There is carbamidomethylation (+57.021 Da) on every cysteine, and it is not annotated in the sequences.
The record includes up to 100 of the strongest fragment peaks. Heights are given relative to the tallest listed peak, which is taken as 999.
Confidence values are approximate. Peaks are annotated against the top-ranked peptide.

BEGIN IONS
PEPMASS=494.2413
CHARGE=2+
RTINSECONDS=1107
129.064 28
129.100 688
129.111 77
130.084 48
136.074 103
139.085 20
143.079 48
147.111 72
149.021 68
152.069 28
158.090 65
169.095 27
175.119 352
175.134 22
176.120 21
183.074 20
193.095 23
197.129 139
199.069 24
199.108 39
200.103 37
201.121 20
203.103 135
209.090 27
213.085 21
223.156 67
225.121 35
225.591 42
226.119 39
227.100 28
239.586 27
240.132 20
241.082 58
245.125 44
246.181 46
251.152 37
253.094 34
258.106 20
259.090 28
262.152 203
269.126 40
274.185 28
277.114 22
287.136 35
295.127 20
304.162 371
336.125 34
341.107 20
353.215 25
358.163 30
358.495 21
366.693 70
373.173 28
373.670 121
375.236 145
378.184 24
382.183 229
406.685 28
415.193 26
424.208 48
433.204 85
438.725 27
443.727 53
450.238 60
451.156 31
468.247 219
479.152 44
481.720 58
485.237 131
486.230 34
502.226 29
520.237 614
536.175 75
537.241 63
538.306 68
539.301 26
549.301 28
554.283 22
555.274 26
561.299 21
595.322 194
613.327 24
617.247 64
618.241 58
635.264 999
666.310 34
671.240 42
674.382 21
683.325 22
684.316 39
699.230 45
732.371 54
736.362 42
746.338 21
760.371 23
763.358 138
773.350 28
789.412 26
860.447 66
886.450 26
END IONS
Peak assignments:
635.264 → y5
520.237 → y4
304.162 → y2
175.119 → y1
382.183 → y6++
468.247 → b4
197.129 → a2
763.358 → y6
485.237 → precursor-H2O++
373.670 → y6-NH3++
433.204 → y3
158.090 → y1-NH3
617.247 → y5-H2O
450.238 → b4-H2O
618.241 → y5-NH3
684.316 → b6
287.136 → y2-NH3
225.121 → b2
666.310 → b6-H2O
502.226 → y4-H2O
373.173 → y6-H2O++
438.725 → y7++
555.274 → b5
415.193 → y3-H2O
353.215 → b3
746.338 → y6-NH3
Putative peptide: [Gln->pyro-Glu]-QLKDSEER
P(correct): 99%
PTMs: cyclisation to pyroglutamate on the N-terminus; Matched intensity: 50%; Cleavages seen: 7 of 7; Species: Homo sapiens; Order not fixed by the main ion series: none

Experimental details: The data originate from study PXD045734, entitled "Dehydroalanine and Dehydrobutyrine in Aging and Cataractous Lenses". Taxonomy: Homo sapiens. Sample conditions: material: lens fiber cells; extract: urea-soluble fraction. Proteolysis: trypsin. Fragment spectra were generated by HCD and measured on Q Exactive.